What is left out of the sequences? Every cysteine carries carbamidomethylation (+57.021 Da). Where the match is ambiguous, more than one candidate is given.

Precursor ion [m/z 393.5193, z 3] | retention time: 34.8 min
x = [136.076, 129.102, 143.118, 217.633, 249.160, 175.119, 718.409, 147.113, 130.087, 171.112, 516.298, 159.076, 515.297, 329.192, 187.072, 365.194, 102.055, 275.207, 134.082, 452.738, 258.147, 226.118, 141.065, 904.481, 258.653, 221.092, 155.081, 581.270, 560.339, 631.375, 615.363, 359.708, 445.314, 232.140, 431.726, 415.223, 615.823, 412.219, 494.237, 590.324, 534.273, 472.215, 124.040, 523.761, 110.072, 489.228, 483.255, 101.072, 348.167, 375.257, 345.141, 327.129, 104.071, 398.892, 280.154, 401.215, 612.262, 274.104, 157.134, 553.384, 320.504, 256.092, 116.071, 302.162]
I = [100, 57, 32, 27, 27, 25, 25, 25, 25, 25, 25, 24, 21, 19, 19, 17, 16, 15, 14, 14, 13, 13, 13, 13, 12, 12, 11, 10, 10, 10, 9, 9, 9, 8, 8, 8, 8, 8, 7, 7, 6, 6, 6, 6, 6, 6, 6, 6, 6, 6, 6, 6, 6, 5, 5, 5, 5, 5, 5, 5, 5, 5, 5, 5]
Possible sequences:
1. KGPEADSEW(+3.99)R - 0.40
Annotation: Imm-E 102.055 | y(1) 175.119 | y(2)-NH3 348.167 | y(2) 365.194 | b(4) 412.219 | b(5) 483.255 | y(3) 494.237 | y(4) 581.270

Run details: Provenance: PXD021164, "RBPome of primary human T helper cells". organism=Homo sapiens. Conditions of this sample: material: CD4+ T helper cells (TH0 culture); treatment: UV crosslinking; extract: oligo-dT RNA interactome capture eluate, RNase treated. Protease for the digest: trypsin. Instrument and fragmentation method: Q Exactive HF, HCD.